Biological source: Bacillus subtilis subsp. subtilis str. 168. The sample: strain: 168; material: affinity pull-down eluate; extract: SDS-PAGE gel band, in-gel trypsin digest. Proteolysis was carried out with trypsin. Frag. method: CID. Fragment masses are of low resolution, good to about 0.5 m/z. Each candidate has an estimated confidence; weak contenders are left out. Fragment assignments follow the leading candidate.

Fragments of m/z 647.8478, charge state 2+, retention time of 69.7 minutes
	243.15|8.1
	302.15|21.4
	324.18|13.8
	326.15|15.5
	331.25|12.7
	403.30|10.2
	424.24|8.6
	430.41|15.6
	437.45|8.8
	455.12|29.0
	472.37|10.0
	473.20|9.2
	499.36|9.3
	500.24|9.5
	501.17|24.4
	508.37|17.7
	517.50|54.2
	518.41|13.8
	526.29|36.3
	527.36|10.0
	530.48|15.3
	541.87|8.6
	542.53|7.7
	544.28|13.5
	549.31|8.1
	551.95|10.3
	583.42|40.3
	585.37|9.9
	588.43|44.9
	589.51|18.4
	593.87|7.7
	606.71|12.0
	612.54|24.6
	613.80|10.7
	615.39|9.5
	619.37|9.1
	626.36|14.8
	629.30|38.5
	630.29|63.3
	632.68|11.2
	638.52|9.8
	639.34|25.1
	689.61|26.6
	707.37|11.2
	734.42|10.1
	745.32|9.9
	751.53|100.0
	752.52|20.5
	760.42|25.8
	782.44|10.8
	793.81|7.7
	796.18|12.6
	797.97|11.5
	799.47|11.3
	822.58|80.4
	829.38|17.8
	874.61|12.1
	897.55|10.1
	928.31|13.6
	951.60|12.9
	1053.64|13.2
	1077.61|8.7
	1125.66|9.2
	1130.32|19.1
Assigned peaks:
y3 +LAK: 331.25
y4 +V: 430.41
y5 +S: 517.50
y6 +A: 588.43
y7 +Y: 751.53
y8 +A: 822.58
y9 +E: 951.60
y11^2 +LT: 583.42
b2 +EL: 243.15
b5 +TEA: 544.28
b6 +Y: 707.37
b10: 1077.61
b5-18: 526.29
b7-18: 760.42
y5+i: 518.41
b5-18+i: 527.36
y6+i: 589.51
y7+i: 752.52
Putative peptide: ELTEAYASVLAK
Estimated confidence: 99%
Close rivals: n/a
Modifications: none
Formula: C58H95N13O20
Theoretical neutral mass: 1293.6816 Da
Cleavages seen: 10 of 11
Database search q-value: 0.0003
Taxon: Bacillus subtilis
Precursor neutral mass: 1293.681 Da
Order not fixed by the main ion series: A11-K12